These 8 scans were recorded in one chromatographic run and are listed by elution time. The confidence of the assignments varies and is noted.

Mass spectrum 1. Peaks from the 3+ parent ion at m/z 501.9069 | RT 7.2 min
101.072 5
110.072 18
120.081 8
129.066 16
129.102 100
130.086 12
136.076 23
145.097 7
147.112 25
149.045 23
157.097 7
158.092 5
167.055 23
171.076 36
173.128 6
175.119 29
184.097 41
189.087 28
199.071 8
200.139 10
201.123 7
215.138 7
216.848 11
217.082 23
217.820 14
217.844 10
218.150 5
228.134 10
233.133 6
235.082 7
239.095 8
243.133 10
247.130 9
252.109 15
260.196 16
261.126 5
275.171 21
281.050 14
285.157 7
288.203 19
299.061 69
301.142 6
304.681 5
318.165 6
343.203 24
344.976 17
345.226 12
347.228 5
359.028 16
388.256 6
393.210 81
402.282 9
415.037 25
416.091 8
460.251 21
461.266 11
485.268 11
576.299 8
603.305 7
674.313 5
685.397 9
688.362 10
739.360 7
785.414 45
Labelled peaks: {"147.112": "y1+ +K", "260.196": "y2+ +L", "347.228": "y3+ +S", "461.266": "y4+ +N", "576.299": "y5+ +D", "739.360": "y6+ +Y", "674.313": "y10++", "157.097": "b2+ +GV", "130.086": "y1-NH3+", "129.102": "a2+", "110.072": "imm. H", "136.076": "imm. Y"}
Suggested sequence: GVNHEK(+100.02)YDNSLK, leaning, 75% / anything else, doubtful, 25%

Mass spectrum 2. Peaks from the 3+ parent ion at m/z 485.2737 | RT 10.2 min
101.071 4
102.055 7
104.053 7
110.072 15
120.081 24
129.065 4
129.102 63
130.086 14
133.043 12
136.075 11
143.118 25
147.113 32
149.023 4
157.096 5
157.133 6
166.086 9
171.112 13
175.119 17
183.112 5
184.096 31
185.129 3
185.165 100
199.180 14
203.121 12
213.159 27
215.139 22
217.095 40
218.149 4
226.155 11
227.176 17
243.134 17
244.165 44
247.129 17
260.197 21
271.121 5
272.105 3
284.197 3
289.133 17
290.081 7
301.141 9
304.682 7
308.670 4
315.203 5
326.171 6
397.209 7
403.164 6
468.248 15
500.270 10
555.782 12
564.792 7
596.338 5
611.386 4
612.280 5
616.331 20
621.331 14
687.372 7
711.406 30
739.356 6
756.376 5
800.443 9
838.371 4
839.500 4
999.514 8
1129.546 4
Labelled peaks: {"147.113": "y1+ +K", "244.165": "y2+ +P", "315.203": "y3+ +A", "711.406": "y6+ +PK(+100.02)A", "839.500": "y7+ +K", "500.270": "y8++ +C(+57.02)", "564.792": "y9++ +E", "621.331": "y10++ +I", "213.159": "b2+ +VI", "129.102": "y1-H2O+", "130.086": "y1-NH3+", "226.155": "y2-H2O+", "555.782": "y9-H2O++", "185.165": "a2+", "397.209": "internal PK(+100.02)A", "403.164": "internal IEC(+57.02)", "468.248": "internal PK(+100.02)AA", "102.055": "imm. E", "133.043": "imm. C(cam)"}
Suggested sequence: VIIEC(+57.02)KPK(+100.02)AAPK, leaning, 75% / VIIEC(+57.02)K(+100.02)PKAAPK, doubtful, 15%
The doubt is over which residue is modified.

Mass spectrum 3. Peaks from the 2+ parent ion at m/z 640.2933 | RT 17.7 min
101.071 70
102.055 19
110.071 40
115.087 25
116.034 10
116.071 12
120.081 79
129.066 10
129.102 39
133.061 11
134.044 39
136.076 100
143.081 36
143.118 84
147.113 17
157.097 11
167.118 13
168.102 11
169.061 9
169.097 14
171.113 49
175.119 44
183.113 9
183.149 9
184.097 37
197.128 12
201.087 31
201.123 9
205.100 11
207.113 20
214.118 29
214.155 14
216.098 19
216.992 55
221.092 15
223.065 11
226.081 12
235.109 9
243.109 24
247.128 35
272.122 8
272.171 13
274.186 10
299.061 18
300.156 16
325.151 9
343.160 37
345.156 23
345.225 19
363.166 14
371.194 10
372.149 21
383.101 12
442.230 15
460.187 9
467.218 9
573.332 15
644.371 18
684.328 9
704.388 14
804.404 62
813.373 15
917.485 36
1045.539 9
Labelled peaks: {"134.044": "y1+ +D", "247.128": "y2+ +L", "467.218": "y4+ +YG", "143.081": "b2+ +AA", "214.118": "b3+ +A", "343.160": "b4+ +E", "442.230": "b5+ +V", "684.328": "b7+ +NQ", "813.373": "b8+ +E", "116.034": "y1-H2O+", "325.151": "b4-H2O+", "115.087": "a2+", "272.122": "internal AAE", "300.156": "internal AEV", "371.194": "internal AAEV", "372.149": "internal NQE", "101.071": "imm. Q", "102.055": "imm. E", "136.076": "imm. Y"}
Suggested sequence: AAAEVNQEYGLD, confident, 99%
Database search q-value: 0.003
Termini: one end was not made by the enzyme

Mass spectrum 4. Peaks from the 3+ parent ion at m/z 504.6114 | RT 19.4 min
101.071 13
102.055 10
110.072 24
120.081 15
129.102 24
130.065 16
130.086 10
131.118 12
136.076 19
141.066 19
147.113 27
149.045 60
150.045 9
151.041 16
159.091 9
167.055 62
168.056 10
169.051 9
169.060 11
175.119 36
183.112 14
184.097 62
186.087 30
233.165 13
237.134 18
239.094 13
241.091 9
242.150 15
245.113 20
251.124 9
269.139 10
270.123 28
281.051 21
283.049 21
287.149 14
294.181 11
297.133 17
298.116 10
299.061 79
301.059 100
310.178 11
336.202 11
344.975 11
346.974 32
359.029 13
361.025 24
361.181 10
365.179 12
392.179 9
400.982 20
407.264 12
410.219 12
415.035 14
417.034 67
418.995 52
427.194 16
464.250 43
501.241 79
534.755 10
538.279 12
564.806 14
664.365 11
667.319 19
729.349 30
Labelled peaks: {"147.113": "y1+ +K", "310.178": "y2+ +Y", "464.250": "y4+ +PG", "664.365": "y6+ +SL", "564.806": "y9++ +HVK(+100.02)", "186.087": "b2+ +AN", "129.102": "y1-H2O+", "130.086": "y1-NH3+", "169.060": "b2-NH3+", "110.072": "imm. H", "136.076": "imm. Y"}
Suggested sequence: ANVVHVK(+100.02)SLPGYK, tentative, 40% / anything else, tentative, 60%

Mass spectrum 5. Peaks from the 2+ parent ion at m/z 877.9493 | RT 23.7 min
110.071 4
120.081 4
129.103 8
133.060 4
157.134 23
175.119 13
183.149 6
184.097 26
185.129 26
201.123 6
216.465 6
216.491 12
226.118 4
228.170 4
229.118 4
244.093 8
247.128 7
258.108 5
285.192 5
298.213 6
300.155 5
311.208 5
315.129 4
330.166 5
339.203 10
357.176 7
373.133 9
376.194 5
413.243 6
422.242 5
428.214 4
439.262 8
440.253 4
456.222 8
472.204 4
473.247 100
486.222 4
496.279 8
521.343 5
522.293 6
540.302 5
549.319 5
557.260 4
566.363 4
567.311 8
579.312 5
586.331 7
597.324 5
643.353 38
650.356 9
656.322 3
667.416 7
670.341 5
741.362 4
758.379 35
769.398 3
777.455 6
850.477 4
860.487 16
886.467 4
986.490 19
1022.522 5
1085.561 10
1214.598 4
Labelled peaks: {"175.119": "y1+ +R", "376.194": "y3+ +SN", "473.247": "y4+ +P", "586.331": "y5+ +I", "643.353": "y6+ +G", "758.379": "y7+ +N(+0.98)", "986.490": "y8+ +K(+100.02)", "1085.561": "y9+ +V", "1214.598": "y10+ +E", "185.129": "b2+ +AL", "298.213": "b3+ +I", "413.243": "b4+ +D", "670.341": "b6+ +QE", "456.222": "y4-NH3+", "157.134": "a2+", "201.123": "internal ID-CO", "229.118": "internal ID", "244.093": "internal DQ", "258.108": "internal QE", "357.176": "internal IDQ", "373.133": "internal DQE", "472.204": "internal DQEV", "486.222": "internal IDQE"}
Suggested sequence: ALIDQEVK(+100.02)N(+0.98)GIPSNR, fairly confident, 90%

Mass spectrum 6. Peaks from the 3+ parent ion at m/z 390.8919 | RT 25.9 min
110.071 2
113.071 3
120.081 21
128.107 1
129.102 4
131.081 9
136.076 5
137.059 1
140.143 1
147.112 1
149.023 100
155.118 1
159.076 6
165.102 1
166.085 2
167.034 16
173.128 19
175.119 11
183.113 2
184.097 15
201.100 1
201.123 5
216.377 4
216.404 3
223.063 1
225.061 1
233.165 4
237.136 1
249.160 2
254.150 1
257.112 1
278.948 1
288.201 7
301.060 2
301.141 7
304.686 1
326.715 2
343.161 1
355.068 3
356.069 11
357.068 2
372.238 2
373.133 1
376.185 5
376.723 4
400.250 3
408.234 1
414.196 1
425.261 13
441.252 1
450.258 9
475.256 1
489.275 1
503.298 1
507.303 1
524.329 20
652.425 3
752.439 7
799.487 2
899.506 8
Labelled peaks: {"175.119": "y1+ +R", "288.201": "y2+ +L", "425.261": "y3+ +H", "524.329": "y4+ +V", "752.439": "y5+ +K(+100.02)", "376.723": "y5++", "899.506": "y6+ +F", "450.258": "y6++", "159.076": "b2+ +AS", "408.234": "y3-NH3+", "507.303": "y4-NH3+", "254.150": "b3-H2O+", "131.081": "a2+", "475.256": "internal FK(+100.02)V", "110.071": "imm. H", "120.081": "imm. F"}
Suggested sequence: ASIFK(+100.02)VHLR, fairly confident, 90%
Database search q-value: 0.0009

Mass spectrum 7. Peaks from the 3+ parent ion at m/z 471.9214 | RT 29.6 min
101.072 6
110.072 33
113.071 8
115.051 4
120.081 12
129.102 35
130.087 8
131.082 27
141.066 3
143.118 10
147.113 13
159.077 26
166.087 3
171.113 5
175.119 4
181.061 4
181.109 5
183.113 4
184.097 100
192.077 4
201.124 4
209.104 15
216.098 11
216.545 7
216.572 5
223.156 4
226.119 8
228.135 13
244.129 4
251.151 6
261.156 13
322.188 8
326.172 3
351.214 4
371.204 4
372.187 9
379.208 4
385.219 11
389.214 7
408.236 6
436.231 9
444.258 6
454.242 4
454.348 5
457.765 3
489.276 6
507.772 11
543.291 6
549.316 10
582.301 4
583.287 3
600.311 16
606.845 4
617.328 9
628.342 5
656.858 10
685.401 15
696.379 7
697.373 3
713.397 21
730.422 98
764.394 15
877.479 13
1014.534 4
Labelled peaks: {"147.113": "y1+ +K", "261.156": "y2+ +N", "131.082": "y2++", "389.214": "y3+ +Q", "617.328": "y4+ +K(+100.02)", "764.394": "y5+ +F", "877.479": "y6+ +L", "1014.534": "y7+ +H", "507.772": "y7++", "543.291": "y8++ +A", "628.342": "y10++ +GI", "656.858": "y11++ +G", "159.077": "b2+ +TG", "216.098": "b3+ +G", "129.102": "y1-H2O+", "130.087": "y1-NH3+", "244.129": "y2-NH3+", "371.204": "y3-H2O+", "372.187": "y3-NH3+", "141.066": "b2-H2O+", "228.135": "internal GGI", "322.188": "internal IAH", "379.208": "internal GIAH", "101.072": "imm. Q", "110.072": "imm. H", "120.081": "imm. F"}
Suggested sequence: TGGIAHLFK(+100.02)QNK, fairly confident, 90%
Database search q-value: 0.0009
Termini: one end was not made by the enzyme

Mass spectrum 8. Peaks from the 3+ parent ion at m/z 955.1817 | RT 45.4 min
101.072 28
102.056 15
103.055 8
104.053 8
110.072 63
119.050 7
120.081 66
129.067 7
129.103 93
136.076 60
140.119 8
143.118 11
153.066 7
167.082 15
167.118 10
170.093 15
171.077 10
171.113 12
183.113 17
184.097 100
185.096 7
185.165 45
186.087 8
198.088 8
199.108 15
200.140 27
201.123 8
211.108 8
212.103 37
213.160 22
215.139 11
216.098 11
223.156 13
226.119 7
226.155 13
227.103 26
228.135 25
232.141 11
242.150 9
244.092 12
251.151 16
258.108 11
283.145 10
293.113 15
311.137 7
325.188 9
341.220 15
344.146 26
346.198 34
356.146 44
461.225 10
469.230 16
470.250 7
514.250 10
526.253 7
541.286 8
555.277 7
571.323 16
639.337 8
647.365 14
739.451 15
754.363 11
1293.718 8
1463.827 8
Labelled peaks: {"346.198": "y2+ +K(+100.02)V", "461.225": "y3+ +D", "213.160": "b2+ +VI", "341.220": "b3+ +Q", "739.451": "b6+ +ELR", "1293.718": "b11+", "647.365": "b11++", "1463.827": "b13+ +LG", "185.165": "a2+", "101.072": "imm. Q", "102.056": "imm. E"}
Suggested sequence: VIQELRPTLNELGISTPEELGLDK(+100.02)V, tentative, 40% / anything else, tentative, 60%

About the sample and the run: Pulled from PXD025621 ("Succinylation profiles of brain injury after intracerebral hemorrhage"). Sample species: Mus musculus. Recorded for this sample: strain: C57BL/6; material: brain tissue; treatment: sham (saline injection); time: 3 days after surgery; extract: succinyllysine-enriched peptides. Cleaved with trypsin. Acquisition details: instrument Q Exactive HF, fragmentation HCD.